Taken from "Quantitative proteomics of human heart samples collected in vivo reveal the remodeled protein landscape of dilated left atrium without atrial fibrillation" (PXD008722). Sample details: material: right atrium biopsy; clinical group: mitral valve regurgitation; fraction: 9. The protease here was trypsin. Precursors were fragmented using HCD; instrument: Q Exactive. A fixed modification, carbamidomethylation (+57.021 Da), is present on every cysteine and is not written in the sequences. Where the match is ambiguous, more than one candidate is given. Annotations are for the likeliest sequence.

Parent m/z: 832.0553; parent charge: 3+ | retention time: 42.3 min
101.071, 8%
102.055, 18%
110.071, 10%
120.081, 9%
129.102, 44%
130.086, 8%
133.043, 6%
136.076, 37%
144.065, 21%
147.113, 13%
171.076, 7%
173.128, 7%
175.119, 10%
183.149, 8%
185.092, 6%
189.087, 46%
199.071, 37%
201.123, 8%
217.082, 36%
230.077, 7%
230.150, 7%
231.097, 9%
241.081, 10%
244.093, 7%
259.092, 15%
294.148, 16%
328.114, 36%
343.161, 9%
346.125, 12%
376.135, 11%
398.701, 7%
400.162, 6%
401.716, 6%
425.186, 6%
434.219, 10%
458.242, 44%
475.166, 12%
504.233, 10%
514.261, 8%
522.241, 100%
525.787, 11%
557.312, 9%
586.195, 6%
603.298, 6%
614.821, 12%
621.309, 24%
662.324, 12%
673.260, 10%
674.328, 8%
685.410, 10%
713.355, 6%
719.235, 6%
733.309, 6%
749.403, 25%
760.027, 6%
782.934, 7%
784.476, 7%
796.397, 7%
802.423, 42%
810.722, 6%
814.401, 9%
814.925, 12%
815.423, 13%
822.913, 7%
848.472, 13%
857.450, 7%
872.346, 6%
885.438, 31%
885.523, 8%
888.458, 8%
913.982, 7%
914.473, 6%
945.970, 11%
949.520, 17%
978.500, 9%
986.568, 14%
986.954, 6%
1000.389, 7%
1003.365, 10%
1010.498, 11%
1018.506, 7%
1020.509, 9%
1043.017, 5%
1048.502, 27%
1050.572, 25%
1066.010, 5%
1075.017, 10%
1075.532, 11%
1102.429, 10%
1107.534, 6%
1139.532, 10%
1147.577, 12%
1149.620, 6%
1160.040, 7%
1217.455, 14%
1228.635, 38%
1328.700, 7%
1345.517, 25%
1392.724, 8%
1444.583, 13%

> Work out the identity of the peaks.
147.113 is y1 +K, 294.148 is y2 +M(ox), 425.186 is y3 +M, 522.241 is y4 +P, 621.309 is y5 +V, 749.403 is y6 +K, 848.472 is y7 +V, 949.520 is y8 +T, 1050.572 is y9 +T, 525.787 is y9(2+), 1392.724 is y12 +DQV, 814.925 is y14(2+) +HV, 888.458 is y15(2+) +F, 945.970 is y16(2+) +D, 1010.498 is y17(2+) +E, 1075.017 is y18(2+) +E, 1139.532 is y19(2+) +E, 760.027 is y19(3+), 217.082 is b2 +DT, 346.125 is b3 +E, 475.166 is b4 +E, 719.235 is b6 +ED, 1003.365 is b8 +FH, 1102.429 is b9 +V, 1217.455 is b10 +D, 1345.517 is b11 +Q, 673.260 is b11(2+), 1444.583 is b12 +V, 986.954 is b17(2+), 129.102 is y1-H2O, 130.086 is y1-NH3, 230.150 is y2-CH4SO, 458.242 is y4-CH4SO, 504.233 is y4-H2O, 557.312 is y5-CH4SO, 784.476 is y7-CH4SO, 885.523 is y8-CH4SO, 986.568 is y9-CH4SO, 978.500 is y17-CH4SO(2+), 1043.017 is y18-CH4SO(2+), 1066.010 is y18-H2O(2+), 1107.534 is y19-CH4SO(2+), 199.071 is b2-H2O, 328.114 is b3-H2O, 586.195 is b5-H2O, 189.087 is a2, 810.722 is precursor-CH4SO(3+), 173.128 is int VT-CO, 201.123 is int VT, 231.097 is int TE, 241.081 is int EE-H2O, 244.093 is int DQ, 259.092 is int EE, 343.161 is int VDQ, 376.135 is int PMM(ox), 400.162 is int DFH, 101.071 is imm. Q, 102.055 is imm. E, 110.071 is imm. H, 120.081 is imm. F, 815.423 is y14(2+) isotope

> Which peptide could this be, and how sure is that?
DTEEEDFHVDQVTTVKVPMM(ox)K, probable